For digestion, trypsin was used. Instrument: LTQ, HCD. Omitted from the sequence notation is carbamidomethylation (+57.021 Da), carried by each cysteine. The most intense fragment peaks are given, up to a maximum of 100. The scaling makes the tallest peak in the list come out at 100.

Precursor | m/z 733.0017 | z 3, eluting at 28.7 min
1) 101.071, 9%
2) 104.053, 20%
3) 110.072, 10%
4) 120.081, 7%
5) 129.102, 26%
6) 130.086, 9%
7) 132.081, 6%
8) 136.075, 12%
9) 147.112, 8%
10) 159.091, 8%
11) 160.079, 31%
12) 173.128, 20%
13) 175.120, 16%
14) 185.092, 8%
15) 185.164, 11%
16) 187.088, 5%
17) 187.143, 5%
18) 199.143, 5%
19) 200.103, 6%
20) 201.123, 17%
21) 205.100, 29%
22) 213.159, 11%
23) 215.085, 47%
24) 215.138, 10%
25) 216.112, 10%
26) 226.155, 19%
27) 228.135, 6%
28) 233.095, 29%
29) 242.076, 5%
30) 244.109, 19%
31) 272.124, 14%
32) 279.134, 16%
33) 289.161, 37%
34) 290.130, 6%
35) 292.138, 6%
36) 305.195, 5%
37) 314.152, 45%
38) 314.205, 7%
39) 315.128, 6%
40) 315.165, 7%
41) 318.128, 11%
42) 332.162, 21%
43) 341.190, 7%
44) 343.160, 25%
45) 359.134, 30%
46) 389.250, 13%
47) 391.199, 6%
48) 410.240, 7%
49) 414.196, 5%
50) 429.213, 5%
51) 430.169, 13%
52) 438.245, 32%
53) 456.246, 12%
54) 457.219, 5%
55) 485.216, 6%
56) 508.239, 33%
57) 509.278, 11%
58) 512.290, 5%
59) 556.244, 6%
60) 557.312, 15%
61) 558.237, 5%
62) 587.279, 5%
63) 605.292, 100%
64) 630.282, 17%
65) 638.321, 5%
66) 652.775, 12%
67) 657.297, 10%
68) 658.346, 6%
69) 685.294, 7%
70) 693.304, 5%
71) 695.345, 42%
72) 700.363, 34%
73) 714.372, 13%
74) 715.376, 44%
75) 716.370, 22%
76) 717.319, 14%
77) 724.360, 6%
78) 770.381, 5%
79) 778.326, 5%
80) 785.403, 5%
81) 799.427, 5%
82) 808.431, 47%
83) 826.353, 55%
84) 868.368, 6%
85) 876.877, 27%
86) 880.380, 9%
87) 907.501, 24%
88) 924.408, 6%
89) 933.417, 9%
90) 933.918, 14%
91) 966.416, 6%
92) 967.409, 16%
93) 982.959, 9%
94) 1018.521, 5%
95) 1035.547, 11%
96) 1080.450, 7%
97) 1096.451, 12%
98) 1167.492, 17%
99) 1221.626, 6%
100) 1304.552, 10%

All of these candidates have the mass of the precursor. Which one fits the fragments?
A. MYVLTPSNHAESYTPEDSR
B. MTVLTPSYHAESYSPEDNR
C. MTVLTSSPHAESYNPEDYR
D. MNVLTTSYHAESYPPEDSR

(B)
Match counts for b and y ions: 1 for A, 16 for B, 7 for C and 1 for D.

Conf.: confident
Peak annotations:
y1 175.120
y2 289.161
y5 630.282
y6 717.319
y7 880.380
y8 967.409
y9 1096.451
y10 1167.492
y11 1304.552
y11^2+ 652.775
y14^2+ 826.353
y15^2+ 876.877
y16^2+ 933.417
y17^2+ 982.959
b2 233.095
b3 332.162
y15-NH3^2+ 868.368
y16-H2O^2+ 924.408
b2-H2O 215.085
b3-H2O 314.152
a2 205.100
internal TVL 314.205
internal PSYH 485.216
internal PSYHAE 685.294
M immonium 104.053
H immonium 110.072
Y immonium 136.075
y16^2+ isotope 933.918